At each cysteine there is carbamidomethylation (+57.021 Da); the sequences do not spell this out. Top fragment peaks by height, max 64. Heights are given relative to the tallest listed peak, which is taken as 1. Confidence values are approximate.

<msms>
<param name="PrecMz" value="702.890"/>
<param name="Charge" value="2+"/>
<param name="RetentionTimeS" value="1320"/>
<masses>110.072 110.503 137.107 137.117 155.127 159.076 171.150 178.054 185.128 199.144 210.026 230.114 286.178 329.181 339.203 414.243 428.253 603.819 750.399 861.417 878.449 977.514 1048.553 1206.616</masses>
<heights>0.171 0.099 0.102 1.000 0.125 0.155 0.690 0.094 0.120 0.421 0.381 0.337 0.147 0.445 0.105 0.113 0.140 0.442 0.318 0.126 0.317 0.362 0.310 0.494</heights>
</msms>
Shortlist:
1. VVSAAVQAQHSATK[Label:13C(6)15N(2)], probability 99%
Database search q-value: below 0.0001
Protein: Rab3 GTPase-activating protein non-catalytic subunit (RAB3GAP2, Q9H2M9)
Protein positions: 1220-1233
Precursor neutral mass: 1403.765 Da
Peak assignments: y1 at 155.127, y4 at 414.243, y7 at 750.399, y8 at 878.449, y9 at 977.514, y10 at 1048.553, y12 at 1206.616, y12²⁺ at 603.819, b2 at 199.144, b3 at 286.178, b5 at 428.253, y1-H2O at 137.117, y8-NH3 at 861.417, b4-H2O at 339.203, a2 at 171.150, int(SA) at 159.076, int(SAA) at 230.114, int(VSAA) at 329.181, imm(H) at 110.072

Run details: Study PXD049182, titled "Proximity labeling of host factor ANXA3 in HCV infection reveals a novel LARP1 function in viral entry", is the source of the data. The digest was prepared with trypsin. Run on Q Exactive, fragmented with HCD.